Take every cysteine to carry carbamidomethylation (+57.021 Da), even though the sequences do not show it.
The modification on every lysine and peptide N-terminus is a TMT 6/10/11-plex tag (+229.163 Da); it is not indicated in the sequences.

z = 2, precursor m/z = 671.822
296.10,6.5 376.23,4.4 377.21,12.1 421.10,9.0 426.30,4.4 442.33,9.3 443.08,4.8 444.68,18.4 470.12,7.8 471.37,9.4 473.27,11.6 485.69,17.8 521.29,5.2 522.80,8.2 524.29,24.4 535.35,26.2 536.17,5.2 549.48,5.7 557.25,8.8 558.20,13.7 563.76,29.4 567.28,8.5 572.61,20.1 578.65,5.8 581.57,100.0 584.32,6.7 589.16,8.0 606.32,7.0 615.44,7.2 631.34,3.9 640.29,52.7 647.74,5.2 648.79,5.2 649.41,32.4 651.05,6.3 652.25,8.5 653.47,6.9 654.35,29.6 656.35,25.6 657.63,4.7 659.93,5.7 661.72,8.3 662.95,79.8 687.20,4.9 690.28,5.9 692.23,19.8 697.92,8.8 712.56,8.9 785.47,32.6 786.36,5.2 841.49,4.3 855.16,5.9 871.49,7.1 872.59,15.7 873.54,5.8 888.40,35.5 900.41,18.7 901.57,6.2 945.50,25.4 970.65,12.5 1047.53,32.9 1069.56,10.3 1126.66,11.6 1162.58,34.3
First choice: LVDVEDM[Oxidation]NY (high)
Chemical formula: C55[13C]4H92N11[15N]O21S; Calculated monoisotopic mass: 1341.6325 Da; Bond coverage: 6 of 8; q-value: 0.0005; Protein's organism: Rattus norvegicus; Order taken from the database: L1-V2, N8-Y9
Peak assignments: 662.95 = prec-18^2 | 1047.53 = b7 | 785.47 = b5 | 656.35 = b4 | 900.41 = b6 | 558.20 = y4 | 442.33 = b2 | 557.25 = b3 | 296.10 = y2 | 901.57 = b6 13C | 687.20 = y5 | 443.08 = y3

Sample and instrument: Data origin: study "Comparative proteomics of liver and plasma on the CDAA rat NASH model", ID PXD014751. The sample comes from Rattus norvegicus. Sample conditions: strain: Han Wistar (RjHan:WI); time: 12 weeks on diet; diet: CDAA and CSAA animals mixed in one TMT plex. Proteins were digested with trypsin. Measured on Orbitrap Fusion Lumos (CID). Expect fragment mass errors of up to 0.5 m/z.